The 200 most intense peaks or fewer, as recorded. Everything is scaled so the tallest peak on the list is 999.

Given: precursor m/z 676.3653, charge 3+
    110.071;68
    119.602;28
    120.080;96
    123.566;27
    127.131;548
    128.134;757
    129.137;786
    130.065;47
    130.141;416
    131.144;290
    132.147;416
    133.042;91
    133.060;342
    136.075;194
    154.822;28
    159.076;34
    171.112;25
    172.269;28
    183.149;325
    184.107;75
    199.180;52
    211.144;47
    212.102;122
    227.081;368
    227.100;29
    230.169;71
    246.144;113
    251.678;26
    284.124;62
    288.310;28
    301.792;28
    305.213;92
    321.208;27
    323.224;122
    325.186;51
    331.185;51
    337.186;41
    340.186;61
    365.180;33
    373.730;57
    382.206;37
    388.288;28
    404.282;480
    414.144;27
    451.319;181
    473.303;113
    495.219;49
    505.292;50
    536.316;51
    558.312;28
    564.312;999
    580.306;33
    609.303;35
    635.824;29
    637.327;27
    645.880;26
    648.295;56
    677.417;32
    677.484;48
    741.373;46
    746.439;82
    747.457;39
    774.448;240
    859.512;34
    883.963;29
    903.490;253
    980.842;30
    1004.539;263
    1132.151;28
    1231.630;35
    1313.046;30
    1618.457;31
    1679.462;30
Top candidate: [TMTpro]-VC[Carbamidomethyl]PIETPEGPNIGLIN, 85%
Elemental formula: C83[13C]7H148N20[15N]2O28S
Monoisotopic mass: 2026.0730 Da
Share of listed intensity explained: 70%
Cleavages seen: 6 of 15
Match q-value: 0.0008
Neutral mass: 2026.074 Da
Stretches of unproven order: P3-I4, P7-L14, I15-N16
Fragment matches:
246.144  y2
404.282  b1
564.312  b2
774.448  b4
903.490  b5
1004.539  b6
536.316  a2
171.112  internal IG
183.149  internal PI-CO
184.107  internal PN-CO
211.144  internal PI
212.102  internal PN
227.100  internal PE
284.124  internal PEG
325.186  internal PNI
340.186  internal PIE
382.206  internal GPNI
495.219  internal PEGPN
133.042  C(cam) immonium
305.213  tag ion
127.131  reporter
128.134  reporter
129.137  reporter
130.141  reporter
131.144  reporter
132.147  reporter

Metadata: The peptides come from proteins digested with trypsin. Acquired on Orbitrap Exploris 480. Fragments with a clear isotope pattern were recalculated as singly charged ions.